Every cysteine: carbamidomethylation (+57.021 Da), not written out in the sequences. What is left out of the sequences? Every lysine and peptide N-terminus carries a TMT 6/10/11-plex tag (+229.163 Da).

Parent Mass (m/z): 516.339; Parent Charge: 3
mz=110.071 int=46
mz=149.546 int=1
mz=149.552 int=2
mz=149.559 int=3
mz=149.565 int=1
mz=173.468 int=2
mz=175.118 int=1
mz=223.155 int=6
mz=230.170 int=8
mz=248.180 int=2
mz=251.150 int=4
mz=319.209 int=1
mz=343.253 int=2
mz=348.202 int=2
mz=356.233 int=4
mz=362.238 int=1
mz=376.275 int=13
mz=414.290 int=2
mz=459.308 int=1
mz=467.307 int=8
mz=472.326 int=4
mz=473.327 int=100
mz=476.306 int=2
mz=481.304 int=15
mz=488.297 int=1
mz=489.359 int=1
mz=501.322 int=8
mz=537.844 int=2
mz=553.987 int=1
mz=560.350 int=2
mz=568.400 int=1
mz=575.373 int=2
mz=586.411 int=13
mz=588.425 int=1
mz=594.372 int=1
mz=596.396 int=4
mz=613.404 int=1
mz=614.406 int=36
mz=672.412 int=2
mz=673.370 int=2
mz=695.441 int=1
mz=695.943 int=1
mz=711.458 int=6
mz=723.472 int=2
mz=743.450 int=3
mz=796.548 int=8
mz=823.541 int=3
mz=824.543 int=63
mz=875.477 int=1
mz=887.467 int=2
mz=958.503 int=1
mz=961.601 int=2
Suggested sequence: LASLPLHIPK
ID confidence: 99%
Molecular formula: C68[13C]8H129N15[15N]2O16 | Explained intensity: 88% | From protein: 5-aminolevulinate synthase, mitochondrial (CTHT_0024010, G0S542) | Position in protein: 329-338
Ions assigned: immonium H at 110.071, internal-LH-CO at 223.155, cleaved tag at 230.170, internal-LH at 251.150, b1+ at 343.253, internal-PLH at 348.202, y4++ at 362.238, y1+ at 376.275, b2+ at 414.290, y6++ at 467.307, y2+ at 473.327, b7++ at 481.304, b3+ at 501.322, b8++ at 537.844, y3-H2O+ at 568.400, y3+ at 586.411, y9-NH3++ at 594.372, b4-H2O+ at 596.396, b4+ at 614.406, b5+ at 711.458, y4+ at 723.472, a6+ at 796.548, b6+ at 824.543, b7+ at 961.601

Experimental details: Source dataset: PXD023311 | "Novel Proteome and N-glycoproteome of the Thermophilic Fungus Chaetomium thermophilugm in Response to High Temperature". Sample species: Thermochaetoides thermophila. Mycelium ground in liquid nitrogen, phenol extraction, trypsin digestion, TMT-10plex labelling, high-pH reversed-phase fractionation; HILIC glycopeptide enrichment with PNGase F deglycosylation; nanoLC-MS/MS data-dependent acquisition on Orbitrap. Experimental condition: strain: CGMCC 3.17990; material: mycelium; medium: CCM medium; time: 3 days growth; temperature: 30, 50 and 55 °C mixed in one TMT set; fraction: 17. Proteins were subjected to digestion with trypsin. For these measurements the instrument was Q Exactive Plus and fragmentation was done by HCD.